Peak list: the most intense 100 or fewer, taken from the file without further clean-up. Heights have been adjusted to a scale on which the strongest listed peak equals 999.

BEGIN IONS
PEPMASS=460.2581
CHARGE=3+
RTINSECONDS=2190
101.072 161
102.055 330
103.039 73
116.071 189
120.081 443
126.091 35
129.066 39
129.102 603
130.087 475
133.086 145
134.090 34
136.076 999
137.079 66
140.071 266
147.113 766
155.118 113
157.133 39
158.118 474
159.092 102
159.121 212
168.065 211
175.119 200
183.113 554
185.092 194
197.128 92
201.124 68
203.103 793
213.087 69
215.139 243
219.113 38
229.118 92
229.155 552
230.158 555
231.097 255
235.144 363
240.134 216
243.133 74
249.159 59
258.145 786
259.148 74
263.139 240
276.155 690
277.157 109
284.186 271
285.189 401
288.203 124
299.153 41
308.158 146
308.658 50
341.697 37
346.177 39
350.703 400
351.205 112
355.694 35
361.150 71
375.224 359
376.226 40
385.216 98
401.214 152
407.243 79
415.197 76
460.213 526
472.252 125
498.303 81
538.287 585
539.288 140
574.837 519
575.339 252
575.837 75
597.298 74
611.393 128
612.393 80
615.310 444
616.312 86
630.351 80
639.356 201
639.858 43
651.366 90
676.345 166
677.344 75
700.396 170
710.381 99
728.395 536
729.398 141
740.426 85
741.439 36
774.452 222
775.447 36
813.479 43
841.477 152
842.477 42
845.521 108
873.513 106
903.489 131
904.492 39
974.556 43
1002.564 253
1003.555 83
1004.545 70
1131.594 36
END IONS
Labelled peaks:
147.113  y1
276.155  y2
375.224  y3
538.287  y4
651.366  y5
574.837  y9²⁺
639.356  y10²⁺
231.097  b2
615.310  b5
308.158  b5²⁺
728.395  b6
841.477  b7
1004.545  b8
129.102  y1-H2O
130.087  y1-NH3
258.145  y2-H2O
630.351  y10-H2O²⁺
213.087  b2-H2O
597.298  b5-H2O
299.153  b5-H2O²⁺
710.381  b6-H2O
355.694  b6-H2O²⁺
203.103  a2
700.396  a6
813.479  a7
201.124  internal-DL-CO
215.139  internal-EL-CO
229.118  internal-DL
235.144  internal-YV-CO
243.133  internal-EL
249.159  internal-IY-CO
263.139  internal-YV
277.157  internal-IY
376.226  internal-IYV
385.216  internal-LRD
498.303  internal-LRDL
102.055  imm. E
136.076  imm. Y
137.079  imm. Y 13C
259.148  y2-H2O 13C
308.658  b5²⁺ 13C
539.288  y4 13C
575.339  y9²⁺ 13C
575.837  y9²⁺ 13C2
616.312  b5 13C
639.858  y10²⁺ 13C
729.398  b6 13C
842.477  b7 13C
Peptide candidates:
1) TELRDLIYVEK	confident
Modifications: none | Elemental formula: C62H103N15O20 | Matched intensity: 57% | Cleavages seen: 8 of 10 | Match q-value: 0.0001 | Protein: Outer membrane beta-barrel domain-containing protein (MXAN_2540, Q1D9B4) | Location: 219-229 | Species: Myxococcus xanthus | Measured neutral mass: 1377.752 Da | Residues the ladder does not order: L3-D5

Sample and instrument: Source species: Myxococcus xanthus DK 1622. Experimental condition: strain: DK1622 derivative. The sample was digested using trypsin. MS instrument: Q Exactive.